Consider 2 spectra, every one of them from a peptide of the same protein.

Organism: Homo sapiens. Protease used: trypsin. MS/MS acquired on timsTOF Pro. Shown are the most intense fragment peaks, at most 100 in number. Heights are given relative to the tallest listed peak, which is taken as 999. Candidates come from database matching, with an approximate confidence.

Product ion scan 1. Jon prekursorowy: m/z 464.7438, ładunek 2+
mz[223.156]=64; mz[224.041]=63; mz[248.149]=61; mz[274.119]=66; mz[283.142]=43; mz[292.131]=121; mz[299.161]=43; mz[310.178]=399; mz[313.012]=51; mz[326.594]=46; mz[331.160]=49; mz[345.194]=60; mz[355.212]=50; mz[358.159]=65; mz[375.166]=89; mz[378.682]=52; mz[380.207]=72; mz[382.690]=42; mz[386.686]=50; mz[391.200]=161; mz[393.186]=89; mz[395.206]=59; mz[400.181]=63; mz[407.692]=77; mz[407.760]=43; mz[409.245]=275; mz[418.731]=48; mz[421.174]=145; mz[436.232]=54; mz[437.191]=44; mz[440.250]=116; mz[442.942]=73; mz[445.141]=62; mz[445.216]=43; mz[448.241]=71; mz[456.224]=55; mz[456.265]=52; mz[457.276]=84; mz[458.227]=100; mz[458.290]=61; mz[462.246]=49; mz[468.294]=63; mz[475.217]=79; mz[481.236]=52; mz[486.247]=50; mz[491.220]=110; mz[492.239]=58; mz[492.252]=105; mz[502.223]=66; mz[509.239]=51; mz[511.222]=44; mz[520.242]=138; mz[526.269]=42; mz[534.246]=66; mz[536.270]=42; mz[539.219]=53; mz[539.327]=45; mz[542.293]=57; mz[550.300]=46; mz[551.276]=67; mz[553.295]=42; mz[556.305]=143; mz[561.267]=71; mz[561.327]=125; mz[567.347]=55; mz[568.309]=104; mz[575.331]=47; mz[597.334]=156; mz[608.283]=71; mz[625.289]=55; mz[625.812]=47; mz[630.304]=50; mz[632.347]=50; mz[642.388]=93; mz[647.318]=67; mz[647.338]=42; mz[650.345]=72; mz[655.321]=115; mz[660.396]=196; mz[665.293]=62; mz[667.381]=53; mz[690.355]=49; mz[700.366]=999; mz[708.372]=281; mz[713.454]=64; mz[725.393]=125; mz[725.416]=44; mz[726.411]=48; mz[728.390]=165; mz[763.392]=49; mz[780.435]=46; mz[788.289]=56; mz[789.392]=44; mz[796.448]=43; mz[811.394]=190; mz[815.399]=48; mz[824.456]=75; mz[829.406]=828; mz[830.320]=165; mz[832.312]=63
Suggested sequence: VEGSFVYK
Chance of being right: 0.98
Assigned peaks: [(700.37, "y6"), (829.41, "y7"), (310.18, "y2"), (409.25, "y3"), (811.39, "y7-H2O"), (391.20, "GSFV internal"), (421.17, "EGSF internal"), (556.31, "y4"), (520.24, "b5"), (292.13, "GSF internal"), (502.22, "b5-H2O"), (274.12, "GSF-H2O internal"), (456.22, "prec-NH3++")]

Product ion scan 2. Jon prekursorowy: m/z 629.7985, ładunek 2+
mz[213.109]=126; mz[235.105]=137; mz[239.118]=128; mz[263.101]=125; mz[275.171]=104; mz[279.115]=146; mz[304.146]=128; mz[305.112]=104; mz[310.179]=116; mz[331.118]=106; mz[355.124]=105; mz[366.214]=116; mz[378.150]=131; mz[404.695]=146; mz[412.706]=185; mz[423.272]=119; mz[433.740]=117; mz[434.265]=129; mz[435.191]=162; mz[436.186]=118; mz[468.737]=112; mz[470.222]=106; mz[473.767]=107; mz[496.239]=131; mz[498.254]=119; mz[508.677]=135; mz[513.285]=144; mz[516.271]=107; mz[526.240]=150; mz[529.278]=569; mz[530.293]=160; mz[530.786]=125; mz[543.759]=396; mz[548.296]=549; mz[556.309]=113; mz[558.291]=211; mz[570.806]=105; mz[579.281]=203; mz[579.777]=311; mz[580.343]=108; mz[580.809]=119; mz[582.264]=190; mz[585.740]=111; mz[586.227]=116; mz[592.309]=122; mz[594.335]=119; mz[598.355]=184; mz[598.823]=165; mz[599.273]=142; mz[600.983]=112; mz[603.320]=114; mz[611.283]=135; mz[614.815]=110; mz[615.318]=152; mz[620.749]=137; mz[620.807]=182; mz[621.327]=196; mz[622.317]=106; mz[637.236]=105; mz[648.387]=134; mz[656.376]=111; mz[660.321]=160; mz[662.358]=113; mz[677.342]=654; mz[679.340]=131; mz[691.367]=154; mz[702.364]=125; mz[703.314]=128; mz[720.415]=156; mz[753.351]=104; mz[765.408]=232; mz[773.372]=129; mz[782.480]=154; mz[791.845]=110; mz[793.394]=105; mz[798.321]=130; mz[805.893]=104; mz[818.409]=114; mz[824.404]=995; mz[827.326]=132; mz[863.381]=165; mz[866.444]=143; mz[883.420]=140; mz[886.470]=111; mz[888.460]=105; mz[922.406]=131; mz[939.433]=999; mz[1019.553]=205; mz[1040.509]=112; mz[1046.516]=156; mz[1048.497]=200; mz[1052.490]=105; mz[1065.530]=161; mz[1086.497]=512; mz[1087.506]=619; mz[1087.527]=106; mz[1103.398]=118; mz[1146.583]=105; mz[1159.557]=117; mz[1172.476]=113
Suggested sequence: TAFDFENMKR
Chance of being right: 0.99
Assigned peaks: [(939.43, "y7"), (824.40, "y6"), (677.34, "y5"), (1087.51, "y8 13C"), (548.30, "y4"), (1086.50, "y8"), (543.76, "y8++"), (579.28, "y9++"), (582.26, "b5"), (412.71, "y6++"), (435.19, "b4"), (660.32, "y5-NH3"), (922.41, "y7-NH3"), (470.22, "y7++")]

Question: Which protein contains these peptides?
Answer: Rab GDP dissociation inhibitor alpha (GDI1, P31150).

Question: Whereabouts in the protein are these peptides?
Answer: VEGSFVYK (105-112), TAFDFENMKR (427-436).

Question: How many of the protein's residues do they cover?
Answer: Out of 447 residues, 18; that is 4%.